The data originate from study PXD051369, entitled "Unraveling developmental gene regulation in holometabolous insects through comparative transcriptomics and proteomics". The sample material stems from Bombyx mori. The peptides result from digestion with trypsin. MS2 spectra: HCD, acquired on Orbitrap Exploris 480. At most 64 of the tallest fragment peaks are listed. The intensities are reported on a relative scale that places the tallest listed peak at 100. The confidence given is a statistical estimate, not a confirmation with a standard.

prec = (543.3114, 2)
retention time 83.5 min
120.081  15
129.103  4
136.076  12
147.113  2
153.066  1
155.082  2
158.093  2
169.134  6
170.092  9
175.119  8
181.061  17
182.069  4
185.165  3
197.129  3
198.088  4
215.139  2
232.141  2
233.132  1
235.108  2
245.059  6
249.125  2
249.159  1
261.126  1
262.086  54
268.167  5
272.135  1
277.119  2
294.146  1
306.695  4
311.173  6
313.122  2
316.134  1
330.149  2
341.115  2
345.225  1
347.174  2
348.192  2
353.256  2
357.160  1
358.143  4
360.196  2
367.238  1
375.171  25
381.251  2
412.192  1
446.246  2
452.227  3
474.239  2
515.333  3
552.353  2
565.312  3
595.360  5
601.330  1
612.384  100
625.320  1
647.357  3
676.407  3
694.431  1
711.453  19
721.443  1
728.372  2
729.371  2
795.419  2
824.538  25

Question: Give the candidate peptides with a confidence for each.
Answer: NM(+15.99)LVPGLLGR
Match confidence: near certain

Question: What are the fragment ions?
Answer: internal PG 155.082 | y(1)-NH3 158.093 | internal VP-CO 169.134 | y(1) 175.119 | internal VP 197.129 | b(2)-CH4SO 198.088 | y(2) 232.141 | internal M(+15.99)L-CO 233.132 | b(2)-NH3 245.059 | internal M(+15.99)L 261.126 | b(2) 262.086 | internal PGL 268.167 | y(6)++ 306.695 | b(3)-CH4SO 311.173 | y(3) 345.225 | a(3) 347.174 | b(3)-H2O 357.160 | b(3)-NH3 358.143 | internal M(+15.99)LV 360.196 | internal LVPG 367.238 | b(3) 375.171 | internal PGLL 381.251 | a(4) 446.246 | b(4) 474.239 | y(5) 515.333 | y(6)-NH3 595.360 | y(6) 612.384 | y(7)-NH3 694.431 | y(7) 711.453 | y(8) 824.538

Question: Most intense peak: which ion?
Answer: The signal at m/z 612.384 is annotated y(6): the last 6 residues (PGLLGR), charge 1+.

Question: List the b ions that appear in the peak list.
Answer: b2, b3 and b4.

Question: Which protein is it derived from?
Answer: Carboxylesterase (732947, Q1HQ05), residues 655 to 664.